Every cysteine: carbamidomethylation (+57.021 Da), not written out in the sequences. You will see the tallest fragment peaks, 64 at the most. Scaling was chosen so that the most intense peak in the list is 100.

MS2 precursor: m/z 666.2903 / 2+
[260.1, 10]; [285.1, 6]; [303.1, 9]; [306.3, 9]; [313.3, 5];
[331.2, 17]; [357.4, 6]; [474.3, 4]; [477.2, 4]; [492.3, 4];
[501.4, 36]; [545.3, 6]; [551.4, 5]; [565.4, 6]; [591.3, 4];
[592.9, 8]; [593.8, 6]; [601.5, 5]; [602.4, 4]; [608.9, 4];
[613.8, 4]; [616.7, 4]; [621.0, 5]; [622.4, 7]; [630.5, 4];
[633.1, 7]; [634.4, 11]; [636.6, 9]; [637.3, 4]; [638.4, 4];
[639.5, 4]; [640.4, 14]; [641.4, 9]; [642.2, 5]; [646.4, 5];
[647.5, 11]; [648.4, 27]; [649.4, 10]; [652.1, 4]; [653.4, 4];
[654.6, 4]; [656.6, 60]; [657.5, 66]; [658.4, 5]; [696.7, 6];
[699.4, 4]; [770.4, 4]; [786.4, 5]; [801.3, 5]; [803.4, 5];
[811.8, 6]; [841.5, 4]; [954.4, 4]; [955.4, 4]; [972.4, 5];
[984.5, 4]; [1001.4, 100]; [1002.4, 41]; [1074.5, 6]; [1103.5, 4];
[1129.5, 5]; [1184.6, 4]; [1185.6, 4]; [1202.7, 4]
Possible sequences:
- SN(deam)GAPTYYESNK (0.95)
Chemical formula: C57H82N14O23
Error: -1.3 ppm
Share of listed intensity explained: 49%
Cleavages seen: 7 of 11
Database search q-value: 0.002
Measured neutral mass: 1330.566 Da
Order taken from the database: S1-N2, P5-T6, E9-N11
Explained peaks:
[260.1, 10] b3; [285.1, 6] ?; [303.1, 9] a4; [306.3, 9] ?; [313.3, 5] b4-H2O;
[331.2, 17] b4; [357.4, 6] ?; [474.3, 4] ?; [477.2, 4] y4; [492.3, 4] ?;
[501.4, 36] y8++; [545.3, 6] ?; [551.4, 5] ?; [565.4, 6] ?; [591.3, 4] ?;
[592.9, 8] ?; [593.8, 6] ?; [601.5, 5] ?; [602.4, 4] ?; [608.9, 4] ?;
[613.8, 4] ?; [616.7, 4] ?; [621.0, 5] ?; [622.4, 7] y5-H2O; [630.5, 4] ?;
[633.1, 7] ?; [634.4, 11] ?; [636.6, 9] ?; [637.3, 4] ?; [638.4, 4] ?;
[639.5, 4] ?; [640.4, 14] y5; [641.4, 9] ?; [642.2, 5] ?; [646.4, 5] ?;
[647.5, 11] ?; [648.4, 27] ?; [649.4, 10] ?; [652.1, 4] ?; [653.4, 4] ?;
[654.6, 4] ?; [656.6, 60] ?; [657.5, 66] prec-H2O++; [658.4, 5] ?; [696.7, 6] ?;
[699.4, 4] ?; [770.4, 4] ?; [786.4, 5] y6-NH3; [801.3, 5] ?; [803.4, 5] y6;
[811.8, 6] ?; [841.5, 4] ?; [954.4, 4] ?; [955.4, 4] ?; [972.4, 5] ?;
[984.5, 4] ?; [1001.4, 100] y8; [1002.4, 41] y8 M+1; [1074.5, 6] ?; [1103.5, 4] ?;
[1129.5, 5] y10; [1184.6, 4] ?; [1185.6, 4] b11; [1202.7, 4] ?

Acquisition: Taxon: Magallana gigas. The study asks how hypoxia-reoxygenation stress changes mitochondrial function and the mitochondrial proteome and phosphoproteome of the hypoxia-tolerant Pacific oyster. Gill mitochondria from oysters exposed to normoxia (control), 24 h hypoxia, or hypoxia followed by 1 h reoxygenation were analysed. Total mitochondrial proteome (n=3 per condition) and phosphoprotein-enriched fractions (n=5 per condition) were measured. Sample conditions: material: gill mitochondria; extract: phosphoprotein-enriched mitochondrial proteins. The digesting enzyme was trypsin. Low-resolution MS/MS; allow 0.5 m/z on fragment masses.